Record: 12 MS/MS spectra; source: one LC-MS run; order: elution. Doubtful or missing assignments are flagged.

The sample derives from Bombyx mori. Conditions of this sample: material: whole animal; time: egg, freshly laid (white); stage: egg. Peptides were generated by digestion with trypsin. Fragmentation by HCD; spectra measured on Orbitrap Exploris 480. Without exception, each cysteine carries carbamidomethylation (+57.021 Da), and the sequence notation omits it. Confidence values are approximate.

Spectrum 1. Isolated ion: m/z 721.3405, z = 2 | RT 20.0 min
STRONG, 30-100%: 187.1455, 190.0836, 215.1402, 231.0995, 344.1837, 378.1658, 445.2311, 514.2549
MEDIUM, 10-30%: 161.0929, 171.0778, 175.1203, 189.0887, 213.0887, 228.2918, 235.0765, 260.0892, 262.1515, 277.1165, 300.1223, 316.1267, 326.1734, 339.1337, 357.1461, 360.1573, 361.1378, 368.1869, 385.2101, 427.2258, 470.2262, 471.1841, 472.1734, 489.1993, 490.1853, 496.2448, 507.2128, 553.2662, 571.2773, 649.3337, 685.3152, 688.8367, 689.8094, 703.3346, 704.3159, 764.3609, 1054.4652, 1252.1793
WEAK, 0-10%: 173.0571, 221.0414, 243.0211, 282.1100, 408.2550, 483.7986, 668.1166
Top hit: none found

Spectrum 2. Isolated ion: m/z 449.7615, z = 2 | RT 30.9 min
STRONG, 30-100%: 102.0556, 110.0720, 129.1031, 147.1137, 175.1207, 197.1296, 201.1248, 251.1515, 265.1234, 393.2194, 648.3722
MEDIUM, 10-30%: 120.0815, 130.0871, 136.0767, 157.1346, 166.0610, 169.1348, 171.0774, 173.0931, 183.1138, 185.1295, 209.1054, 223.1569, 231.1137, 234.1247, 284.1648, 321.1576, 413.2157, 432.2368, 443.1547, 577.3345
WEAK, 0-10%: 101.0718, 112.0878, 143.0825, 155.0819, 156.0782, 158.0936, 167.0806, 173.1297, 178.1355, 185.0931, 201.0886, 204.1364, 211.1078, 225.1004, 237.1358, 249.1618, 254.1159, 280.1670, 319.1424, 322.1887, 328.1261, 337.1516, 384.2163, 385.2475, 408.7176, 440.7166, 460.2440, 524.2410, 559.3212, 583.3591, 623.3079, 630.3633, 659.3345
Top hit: LHATLSTR (60%) or something else (40%)
Identified fragments: 110.0720 [H immonium], 112.0878 [R-NH3 immonium], 158.0936 [y(1)-NH3], 175.1207 [y(1)], 223.1569 [a(2)], 251.1515 [b(2)], 280.1670 [y(5)-H2O++], 322.1887 [b(3)], 384.2163 [y(7)-H2O++], 393.2194 [y(7)++], 559.3212 [y(5)-H2O], 577.3345 [y(5)], 630.3633 [y(6)-H2O], 648.3722 [y(6)]

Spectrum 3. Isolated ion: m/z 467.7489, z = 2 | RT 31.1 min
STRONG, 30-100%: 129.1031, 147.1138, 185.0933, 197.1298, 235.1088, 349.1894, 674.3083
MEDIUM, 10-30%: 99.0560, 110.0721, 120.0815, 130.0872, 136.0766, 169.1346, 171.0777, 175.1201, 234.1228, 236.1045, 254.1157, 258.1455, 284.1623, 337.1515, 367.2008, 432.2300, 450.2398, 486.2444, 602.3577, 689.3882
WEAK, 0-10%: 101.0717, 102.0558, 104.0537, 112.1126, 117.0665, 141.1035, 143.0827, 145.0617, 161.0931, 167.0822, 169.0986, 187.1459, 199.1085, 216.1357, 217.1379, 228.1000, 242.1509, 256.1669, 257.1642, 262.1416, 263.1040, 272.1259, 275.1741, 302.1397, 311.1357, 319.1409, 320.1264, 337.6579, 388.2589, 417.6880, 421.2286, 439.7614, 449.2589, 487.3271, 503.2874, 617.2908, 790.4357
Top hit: GSTSDVLQK (99%)
Modified residues: none | Elemental formula: C38H67N11O16 | Monoisotopic mass: 933.4767 Da | Precursor mass error: +7.0 ppm | Matched intensity: 22% | Bonds covered: 7 of 8 | From protein: Serine protease HP21 (F5BZV1) | Position in protein: 303-311 | Protein's organism: Bombyx mori
Identified fragments: 101.0717 [Q immonium], 117.0665 [a(2)], 129.1031 [y(1)-H2O], 130.0872 [y(1)-NH3], 145.0617 [b(2)], 147.1138 [y(1)], 228.1000 [b(3)-H2O], 257.1642 [y(2)-H2O], 258.1455 [y(2)-NH3], 275.1741 [y(2)], 388.2589 [y(3)], 487.3271 [y(4)], 602.3577 [y(5)], 689.3882 [y(6)], 790.4357 [y(7)]
Probably co-isolated: DFGMSHSR, charge 2, m/z 468.71; its peaks: 175.1201 [y(1)], 263.1040 [b(2)], 320.1264 [b(3)], 486.2444 [y(4)], 617.2908 [y(5)], 674.3083 [y(6)]

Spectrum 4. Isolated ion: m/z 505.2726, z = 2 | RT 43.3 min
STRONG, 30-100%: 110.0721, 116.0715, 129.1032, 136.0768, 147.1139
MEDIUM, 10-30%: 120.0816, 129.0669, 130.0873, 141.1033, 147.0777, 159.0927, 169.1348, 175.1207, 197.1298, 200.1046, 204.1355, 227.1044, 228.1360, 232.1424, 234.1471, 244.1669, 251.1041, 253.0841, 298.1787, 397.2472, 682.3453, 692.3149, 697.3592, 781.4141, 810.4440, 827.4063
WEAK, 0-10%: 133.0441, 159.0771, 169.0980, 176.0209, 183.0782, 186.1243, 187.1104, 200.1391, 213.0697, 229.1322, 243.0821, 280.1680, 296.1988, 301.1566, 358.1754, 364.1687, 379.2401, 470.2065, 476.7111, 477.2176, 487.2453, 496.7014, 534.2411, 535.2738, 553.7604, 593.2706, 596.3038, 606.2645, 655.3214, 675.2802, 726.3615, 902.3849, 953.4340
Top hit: AQITSSFQK (80%) or something else (20%)
Identified fragments: 120.0816 [F immonium], 129.1032 [y(1)-H2O], 130.0873 [y(1)-NH3], 147.1139 [y(1)], 183.0782 [b(2)-NH3], 200.1046 [b(2)], 596.3038 [y(5)], 697.3592 [y(6)], 810.4440 [y(7)]

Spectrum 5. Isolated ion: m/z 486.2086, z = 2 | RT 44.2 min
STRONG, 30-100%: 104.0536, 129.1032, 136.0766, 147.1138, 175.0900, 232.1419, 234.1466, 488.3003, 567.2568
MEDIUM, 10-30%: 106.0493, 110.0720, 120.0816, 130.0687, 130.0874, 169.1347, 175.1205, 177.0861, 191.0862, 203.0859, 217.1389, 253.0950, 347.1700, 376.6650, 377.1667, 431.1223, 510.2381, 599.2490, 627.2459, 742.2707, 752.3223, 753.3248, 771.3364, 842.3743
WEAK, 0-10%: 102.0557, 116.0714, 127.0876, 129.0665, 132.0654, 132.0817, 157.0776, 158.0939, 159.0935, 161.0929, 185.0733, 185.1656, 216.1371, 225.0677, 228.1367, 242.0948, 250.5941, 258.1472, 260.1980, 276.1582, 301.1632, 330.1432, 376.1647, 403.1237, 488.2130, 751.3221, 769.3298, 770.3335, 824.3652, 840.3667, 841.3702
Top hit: unidentified

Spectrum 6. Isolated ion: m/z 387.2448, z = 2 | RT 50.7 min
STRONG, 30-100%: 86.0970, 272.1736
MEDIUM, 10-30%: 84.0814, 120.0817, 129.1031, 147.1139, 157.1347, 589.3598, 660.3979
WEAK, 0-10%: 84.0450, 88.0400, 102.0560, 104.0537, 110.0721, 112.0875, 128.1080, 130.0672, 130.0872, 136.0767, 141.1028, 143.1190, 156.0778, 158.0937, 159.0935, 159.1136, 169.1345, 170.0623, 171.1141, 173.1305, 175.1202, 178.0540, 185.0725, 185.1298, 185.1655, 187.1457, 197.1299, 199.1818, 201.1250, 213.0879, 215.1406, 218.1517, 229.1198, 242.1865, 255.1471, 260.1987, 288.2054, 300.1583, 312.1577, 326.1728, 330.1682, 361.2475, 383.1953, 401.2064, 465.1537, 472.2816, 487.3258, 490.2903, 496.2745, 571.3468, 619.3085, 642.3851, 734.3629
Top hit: IAVETLK (98%)
Modified residues: none | Elemental formula: C35H64N8O11 | Monoisotopic mass: 772.4695 Da | Precursor mass error: +7.2 ppm | Matched intensity: 70% | Bonds covered: 6 of 6 | From protein: carbonyl reductase (NADPH) (101745818, A0A8R2AIK7) | Position in protein: 43-49 | Protein's organism: Bombyx mori
Identified fragments: 84.0450 [E-H2O immonium], 84.0814 [K-NH3 immonium], 86.0970 [L/I immonium], 102.0560 [E immonium], 129.1031 [y(1)-H2O], 130.0872 [y(1)-NH3], 143.1190 [internal AV-CO], 147.1139 [y(1)], 157.1347 [a(2)], 171.1141 [internal AV], 185.1298 [b(2)], 187.1457 [internal TL-CO], 197.1299 [internal TL-H2O], 201.1250 [internal VE-CO], 215.1406 [internal TL], 229.1198 [internal VE], 242.1865 [y(2)-H2O], 260.1987 [y(2)], 300.1583 [internal AVE], 312.1577 [internal VET-H2O], 330.1682 [internal VET], 361.2475 [y(3)], 401.2064 [internal AVET], 472.2816 [y(4)-H2O], 490.2903 [y(4)], 571.3468 [y(5)-H2O], 589.3598 [y(5)], 642.3851 [y(6)-H2O], 660.3979 [y(6)]

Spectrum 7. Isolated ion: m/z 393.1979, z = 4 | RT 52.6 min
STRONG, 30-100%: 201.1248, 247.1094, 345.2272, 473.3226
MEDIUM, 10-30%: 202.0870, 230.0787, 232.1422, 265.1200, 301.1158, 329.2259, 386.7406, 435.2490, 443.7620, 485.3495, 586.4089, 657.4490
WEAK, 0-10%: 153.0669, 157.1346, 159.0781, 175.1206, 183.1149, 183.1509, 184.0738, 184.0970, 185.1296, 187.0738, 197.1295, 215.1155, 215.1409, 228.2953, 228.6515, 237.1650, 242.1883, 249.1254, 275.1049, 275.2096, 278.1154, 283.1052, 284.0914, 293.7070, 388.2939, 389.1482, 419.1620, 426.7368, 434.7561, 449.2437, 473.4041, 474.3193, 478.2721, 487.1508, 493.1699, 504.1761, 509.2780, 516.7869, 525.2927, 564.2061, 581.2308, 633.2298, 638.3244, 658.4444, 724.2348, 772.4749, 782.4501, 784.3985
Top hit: unknown

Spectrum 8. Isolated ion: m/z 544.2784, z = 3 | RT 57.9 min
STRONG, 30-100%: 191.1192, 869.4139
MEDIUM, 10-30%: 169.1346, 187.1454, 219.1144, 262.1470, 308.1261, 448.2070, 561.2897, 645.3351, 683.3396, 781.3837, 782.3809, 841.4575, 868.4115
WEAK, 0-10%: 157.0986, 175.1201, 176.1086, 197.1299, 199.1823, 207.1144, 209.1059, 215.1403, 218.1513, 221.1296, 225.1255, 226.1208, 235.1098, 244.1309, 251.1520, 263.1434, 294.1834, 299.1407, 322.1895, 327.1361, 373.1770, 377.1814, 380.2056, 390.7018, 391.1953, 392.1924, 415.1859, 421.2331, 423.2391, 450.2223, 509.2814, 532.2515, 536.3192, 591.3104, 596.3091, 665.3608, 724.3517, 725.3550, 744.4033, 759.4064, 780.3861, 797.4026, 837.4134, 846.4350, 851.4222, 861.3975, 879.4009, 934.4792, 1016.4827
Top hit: none found

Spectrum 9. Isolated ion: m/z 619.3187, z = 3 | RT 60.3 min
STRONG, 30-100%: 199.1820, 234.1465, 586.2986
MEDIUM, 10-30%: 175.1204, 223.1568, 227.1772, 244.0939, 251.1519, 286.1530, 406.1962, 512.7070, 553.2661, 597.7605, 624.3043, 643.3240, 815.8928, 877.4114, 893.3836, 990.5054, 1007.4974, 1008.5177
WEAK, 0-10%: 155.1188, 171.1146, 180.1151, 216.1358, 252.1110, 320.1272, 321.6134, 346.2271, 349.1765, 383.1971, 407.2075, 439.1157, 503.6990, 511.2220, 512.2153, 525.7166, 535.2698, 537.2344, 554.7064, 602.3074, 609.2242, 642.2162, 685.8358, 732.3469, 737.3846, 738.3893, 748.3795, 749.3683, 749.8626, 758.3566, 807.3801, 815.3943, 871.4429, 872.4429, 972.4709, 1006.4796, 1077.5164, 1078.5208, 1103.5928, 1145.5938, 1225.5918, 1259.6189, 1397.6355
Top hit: not identified

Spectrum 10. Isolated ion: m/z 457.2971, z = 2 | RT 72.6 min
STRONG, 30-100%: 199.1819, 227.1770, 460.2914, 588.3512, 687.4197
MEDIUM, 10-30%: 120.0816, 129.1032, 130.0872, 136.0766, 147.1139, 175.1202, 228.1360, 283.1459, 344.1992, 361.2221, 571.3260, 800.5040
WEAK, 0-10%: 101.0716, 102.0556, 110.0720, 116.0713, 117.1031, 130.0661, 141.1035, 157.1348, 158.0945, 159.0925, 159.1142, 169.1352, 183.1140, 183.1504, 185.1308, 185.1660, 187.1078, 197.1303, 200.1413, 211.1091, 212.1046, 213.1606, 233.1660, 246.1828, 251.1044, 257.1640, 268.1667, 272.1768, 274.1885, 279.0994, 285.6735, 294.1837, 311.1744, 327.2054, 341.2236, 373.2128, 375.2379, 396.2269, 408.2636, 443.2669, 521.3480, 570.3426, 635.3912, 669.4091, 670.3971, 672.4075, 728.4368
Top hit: LLVQVSVR (99%)
Modified residues: none | Elemental formula: C41H76N12O11 | Monoisotopic mass: 912.5757 Da | Precursor mass error: +4.4 ppm | Matched intensity: 68% | Bonds covered: 7 of 7
Identified fragments: 101.0716 [Q immonium], 158.0945 [y(1)-NH3], 159.1142 [internal VS-CO], 175.1202 [y(1)], 185.1660 [internal LV-CO], 187.1078 [internal VS], 199.1819 [a(2)], 200.1413 [internal VQ-CO], 213.1606 [internal LV], 227.1770 [b(2)], 228.1360 [internal VQ], 257.1640 [y(2)-NH3], 274.1885 [y(2)], 285.6735 [y(5)-H2O++], 327.2054 [internal VQV], 341.2236 [internal LVQ], 344.1992 [y(3)-NH3], 361.2221 [y(3)], 443.2669 [y(4)-NH3], 460.2914 [y(4)], 570.3426 [y(5)-H2O], 571.3260 [y(5)-NH3], 588.3512 [y(5)], 669.4091 [y(6)-H2O], 670.3971 [y(6)-NH3], 687.4197 [y(6)], 800.5040 [y(7)]

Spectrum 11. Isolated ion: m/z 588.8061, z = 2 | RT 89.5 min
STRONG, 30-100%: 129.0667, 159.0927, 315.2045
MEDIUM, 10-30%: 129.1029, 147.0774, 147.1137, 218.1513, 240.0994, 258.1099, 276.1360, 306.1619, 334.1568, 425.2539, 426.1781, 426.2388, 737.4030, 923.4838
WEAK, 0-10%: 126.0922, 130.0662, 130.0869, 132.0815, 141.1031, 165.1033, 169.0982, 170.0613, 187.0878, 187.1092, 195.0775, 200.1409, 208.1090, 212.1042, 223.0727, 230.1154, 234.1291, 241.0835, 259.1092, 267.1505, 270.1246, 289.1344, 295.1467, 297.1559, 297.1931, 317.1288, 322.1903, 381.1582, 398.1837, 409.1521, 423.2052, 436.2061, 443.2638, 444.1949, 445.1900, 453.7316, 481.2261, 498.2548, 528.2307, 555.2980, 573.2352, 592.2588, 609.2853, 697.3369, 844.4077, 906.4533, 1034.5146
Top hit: none found

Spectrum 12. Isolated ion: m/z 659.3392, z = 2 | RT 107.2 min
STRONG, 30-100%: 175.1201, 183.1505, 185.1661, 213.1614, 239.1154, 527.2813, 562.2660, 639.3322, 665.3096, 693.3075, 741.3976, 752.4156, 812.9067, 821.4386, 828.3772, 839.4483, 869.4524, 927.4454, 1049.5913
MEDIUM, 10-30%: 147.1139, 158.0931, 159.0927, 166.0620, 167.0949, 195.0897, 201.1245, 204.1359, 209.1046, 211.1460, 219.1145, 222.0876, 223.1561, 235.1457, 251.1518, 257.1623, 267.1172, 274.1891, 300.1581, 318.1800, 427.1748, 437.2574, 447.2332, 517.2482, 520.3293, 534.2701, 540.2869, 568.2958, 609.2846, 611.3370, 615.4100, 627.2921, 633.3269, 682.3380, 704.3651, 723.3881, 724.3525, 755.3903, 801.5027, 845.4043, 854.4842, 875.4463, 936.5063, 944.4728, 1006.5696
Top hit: unknown